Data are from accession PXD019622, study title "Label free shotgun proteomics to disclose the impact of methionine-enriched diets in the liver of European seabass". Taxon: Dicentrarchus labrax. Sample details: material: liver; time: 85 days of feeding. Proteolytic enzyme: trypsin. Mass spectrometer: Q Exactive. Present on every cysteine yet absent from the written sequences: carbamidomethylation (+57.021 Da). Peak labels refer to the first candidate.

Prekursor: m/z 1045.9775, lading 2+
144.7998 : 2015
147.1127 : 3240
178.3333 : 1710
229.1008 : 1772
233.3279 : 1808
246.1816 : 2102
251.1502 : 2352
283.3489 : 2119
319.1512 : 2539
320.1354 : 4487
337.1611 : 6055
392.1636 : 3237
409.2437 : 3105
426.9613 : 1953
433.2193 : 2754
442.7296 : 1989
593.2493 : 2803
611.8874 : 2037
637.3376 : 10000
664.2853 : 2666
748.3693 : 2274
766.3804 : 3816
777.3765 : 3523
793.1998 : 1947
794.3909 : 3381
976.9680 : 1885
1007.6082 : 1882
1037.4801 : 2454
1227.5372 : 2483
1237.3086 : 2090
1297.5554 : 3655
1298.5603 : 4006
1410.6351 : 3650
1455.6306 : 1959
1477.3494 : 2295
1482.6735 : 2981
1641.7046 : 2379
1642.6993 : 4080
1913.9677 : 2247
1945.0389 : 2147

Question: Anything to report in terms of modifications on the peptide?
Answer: Modifications to report: none.

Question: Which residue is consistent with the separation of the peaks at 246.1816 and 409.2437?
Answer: The gap equals 163.0621 and corresponds to tyrosine (Y), which has a residue mass of 163.0633.

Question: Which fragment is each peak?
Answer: y5 = 637.3376, b3 = 337.1611, b3-NH3 = 320.1354, y14 13C = 1642.6993, y11 13C = 1298.5603, y6 = 766.3804, y11 = 1297.5554, y12 = 1410.6351, b7-NH3 = 777.3765, b7 = 794.3909, y1 = 147.1127, internal PMY = 392.1636, y3 = 409.2437, b5-NH3 = 593.2493, b4-NH3 = 433.2193, b6-NH3 = 664.2853, b3-H2O = 319.1512, y14 = 1641.7046, internal HL = 251.1502, y6-H2O = 748.3693, y2 = 246.1816, internal PM = 229.1008

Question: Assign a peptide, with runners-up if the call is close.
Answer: QAHLCALAANCDEPMYVK 99%

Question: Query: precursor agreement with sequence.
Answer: The calculated m/z is 1045.9765, so the error is +1.0 ppm.

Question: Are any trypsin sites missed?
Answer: No, none.

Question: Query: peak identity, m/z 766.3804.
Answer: The peak at m/z 766.3804 comes from y6, that is, the last 6 residues (EPMYVK), charge 1+.